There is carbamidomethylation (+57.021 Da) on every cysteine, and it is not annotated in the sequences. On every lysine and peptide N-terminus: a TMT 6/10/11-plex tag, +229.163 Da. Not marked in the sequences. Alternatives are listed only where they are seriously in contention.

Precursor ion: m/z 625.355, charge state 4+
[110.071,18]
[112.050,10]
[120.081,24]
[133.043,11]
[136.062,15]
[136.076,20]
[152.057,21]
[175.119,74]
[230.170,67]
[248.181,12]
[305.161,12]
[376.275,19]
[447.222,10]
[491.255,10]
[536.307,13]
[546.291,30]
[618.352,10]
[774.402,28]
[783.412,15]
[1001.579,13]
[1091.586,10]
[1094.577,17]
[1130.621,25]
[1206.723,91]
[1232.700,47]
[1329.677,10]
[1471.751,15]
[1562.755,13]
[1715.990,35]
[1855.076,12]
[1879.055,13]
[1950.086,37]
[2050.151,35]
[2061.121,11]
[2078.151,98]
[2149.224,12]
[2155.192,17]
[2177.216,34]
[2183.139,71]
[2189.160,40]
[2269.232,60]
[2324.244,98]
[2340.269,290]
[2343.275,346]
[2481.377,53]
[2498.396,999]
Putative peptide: NGNEKEVKEYAQVFR
Confidence in the match: almost certain, 99%
PTMs: only the fixed ones | Formula: C103[13C]12H183N26[15N]3O32 | Calculated monoisotopic mass: 2497.3898 Da | Backbone bonds with an ion: 10 of 14 | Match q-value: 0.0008 | Protein: Catenin alpha-1 (CTNNA1, P35221) | Residues: 410-424 | Neutral mass: 2497.391 Da | Residues whose order the peaks leave open: G2-E4, V7-E9
Labelled peaks:
175.119  y1
783.412  y6
1855.076  y11
2155.192  y14
1001.579  b5
1130.621  b6
1715.990  b9
1879.055  b10
1950.086  b11
2078.151  b12
2177.216  b13
305.161  y2-NH3
2061.121  b12-NH3
2050.151  a12
2149.224  a13
2498.396  precursor
120.081  F immonium
136.076  Y immonium
230.170  tag ion

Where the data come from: Sample from Homo sapiens. Experimental condition: material: esophageal biopsy; multiplexed: Barrett's esophagus, paired adjacent normal and non-Barrett's control biopsies. Peptides were generated by digestion with trypsin. The peptides were measured on Q Exactive HF-X. Fragments with a clear isotope pattern were recalculated as singly charged ions.